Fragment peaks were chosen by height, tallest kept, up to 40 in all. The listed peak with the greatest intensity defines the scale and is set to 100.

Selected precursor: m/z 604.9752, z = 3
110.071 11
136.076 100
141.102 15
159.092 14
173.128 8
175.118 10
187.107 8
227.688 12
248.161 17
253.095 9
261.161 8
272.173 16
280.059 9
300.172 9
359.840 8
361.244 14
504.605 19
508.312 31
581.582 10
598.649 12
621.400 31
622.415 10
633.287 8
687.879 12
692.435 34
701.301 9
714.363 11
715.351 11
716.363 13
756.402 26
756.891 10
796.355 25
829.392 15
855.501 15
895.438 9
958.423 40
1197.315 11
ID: VVHTNYDEYAIFLTK - 99%
PTMs: none
Calculated mass: 1811.9094 Da
Precursor error: -3.1 ppm
Intensity explained: 52%
Backbone bonds with an ion: 8 of 14
Source protein: Protein AMBP (AMBP, P02760)
Protein positions: 122-136
Taxon: Homo sapiens
Termini: one end was not made by the enzyme
Explained peaks:
110.071 11 imm(H)
136.076 100 imm(Y)
141.102 15 ?
159.092 14 ?
173.128 8 ?
175.118 10 ?
187.107 8 ?
227.688 12 ?
248.161 17 y2
253.095 9 ?
261.161 8 internal IF
272.173 16 ?
280.059 9 ?
300.172 9 ?
359.840 8 ?
361.244 14 y3
504.605 19 ?
508.312 31 y4
581.582 10 ?
598.649 12 ?
621.400 31 y5
622.415 10 ?
633.287 8 ?
687.879 12 ?
692.435 34 y6
701.301 9 ?
714.363 11 b6
715.351 11 ?
716.363 13 ?
756.402 26 ?
756.891 10 ?
796.355 25 ?
829.392 15 b7
855.501 15 y7
895.438 9 ?
958.423 40 b8
1197.315 11 ?

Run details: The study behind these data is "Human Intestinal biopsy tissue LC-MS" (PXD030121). Taxonomy: Homo sapiens. Biopsy ground in liquid nitrogen, TCA/acetone precipitation, urea solubilisation, reduction/alkylation, trypsin digestion; EASY-nLC 1200 nanoflow LC, Orbitrap Exploris 480, label-free. Conditions of this sample: material: colon biopsy tissue; clinical group: severe ulcerative colitis; treatment: none (no infliximab history). The proteins had been digested by trypsin. Acquisition details: instrument Orbitrap Exploris 480, fragmentation HCD.